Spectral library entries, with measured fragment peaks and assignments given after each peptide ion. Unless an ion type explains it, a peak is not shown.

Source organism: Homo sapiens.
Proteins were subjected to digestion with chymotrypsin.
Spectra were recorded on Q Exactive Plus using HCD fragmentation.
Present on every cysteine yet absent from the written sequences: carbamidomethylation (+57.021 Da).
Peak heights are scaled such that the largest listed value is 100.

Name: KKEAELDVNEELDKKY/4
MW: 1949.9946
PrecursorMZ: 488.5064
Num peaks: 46
102.055 76 imm. E
129.102 100 b2++
136.076 69 imm. Y
182.081 37 y1
187.107 72 DV-CO internal
211.126 13 y3-NH3++
214.118 11 VN internal
215.102 18 DV internal
216.097 10 NE-CO internal
229.118 19 LD internal
244.092 25 NE internal
244.129 17 DK internal
257.197 26 b2
285.150 10 b5-NH3++
310.176 42 y2
333.694 16 y5++
341.691 14 b6-NH3++
372.225 12 DKK internal
373.134 16 NEE internal
389.210 14 y6-H2O++
399.207 23 b7-NH3++
407.718 26 b7++
438.272 38 y3
453.732 11 y7-H2O++
457.249 11 b8++
484.251 17 p-NH3++++
484.501 21 p-NH3++++ iso1
485.309 14 LDKK internal
511.247 15 y8-NH3++
514.274 11 b9++
519.758 62 y8++
553.297 26 y4
569.293 75 y9++
570.287 19 b10-NH3++
578.798 11 b10++
586.319 34 b5
618.298 11 y10-NH3++
626.806 81 y10++
666.384 33 y5
683.352 26 y11++
795.424 22 y6
797.409 16 b7-NH3
814.431 22 b7
913.506 9 b8
924.469 13 y7
1038.509 19 y8
Confidence in the match: firm

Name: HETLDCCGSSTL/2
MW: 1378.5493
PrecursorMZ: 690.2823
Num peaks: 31
110.072 60 imm. H
132.102 41 y1
133.043 34 imm. C(cam)
161.092 22 ST-CO internal
171.076 35 ST-H2O internal
189.087 39 ST internal
215.139 46 y2-H2O
218.060 9 CG internal
233.149 100 y2
239.113 13 a2
267.108 55 b2
287.080 14 CGS-H2O internal
302.172 14 y3-H2O
305.091 13 CGS internal
320.181 11 y3
378.652 23 b6++
463.231 11 b4-H2O
481.239 31 b4
487.179 10 b8++
530.695 14 b9++
596.267 75 b5
738.283 12 b6-H2O
756.296 59 b6
916.326 41 b7
973.349 56 b8
1032.379 10 a9
1042.370 45 b9-H2O
1060.381 62 b9
1129.402 52 b10-H2O
1147.411 24 b10
1230.455 15 b11-H2O
Confidence in the match: firm

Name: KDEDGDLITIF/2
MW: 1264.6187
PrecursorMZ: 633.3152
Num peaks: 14
120.081 100 imm. F
166.086 84 y1
279.170 35 y2
485.229 24 b9-H2O++
488.199 16 b4
494.235 20 b9++
642.235 10 b6-H2O
660.245 40 b6
755.324 11 b7-H2O
773.329 98 b7
886.413 52 b8
969.447 99 b9-H2O
987.458 57 b9
1100.539 10 b10
Confidence in the match: firm

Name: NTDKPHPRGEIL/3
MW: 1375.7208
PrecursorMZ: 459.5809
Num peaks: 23
102.055 14 imm. E
110.072 65 imm. H
132.102 100 y1
188.103 24 a2
216.098 19 b2
235.119 27 PH internal
244.129 29 DK internal
411.235 14 y7++
440.225 17 PRGE internal
442.192 12 b4-NH3
453.574 19 p-H2O+++
523.811 33 y9++
553.308 17 PRGEI internal
557.772 16 b10-H2O++
558.265 47 b10-NH3++
566.779 64 b10++
581.322 49 y10++
623.321 26 b11++
631.847 51 y11++
674.336 29 PHPRGE internal
684.403 89 y6
821.461 20 y7
918.513 66 y8
Confidence in the match: firm

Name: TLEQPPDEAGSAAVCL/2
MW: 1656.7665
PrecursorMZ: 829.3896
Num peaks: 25
101.071 5 imm. Q
102.055 4 imm. E
132.102 4 y1
133.043 25 imm. C(cam)
187.144 19 a2
215.139 21 b2
240.098 9 EAG-H2O internal
242.149 3 AAV internal
258.107 11 EAG internal
274.121 23 y2-H2O
292.132 100 y2
310.139 5 PPD internal
331.142 4 AVC internal
344.180 9 b3
391.200 8 y3
439.181 11 PPDE internal
472.239 15 b4
510.218 11 PPDEA internal
910.413 6 b8
981.450 4 b9
1107.488 6 b11-H2O
1186.540 18 y12
1249.556 4 b13-H2O
1267.576 11 b13
1366.656 8 b14
Confidence in the match: firm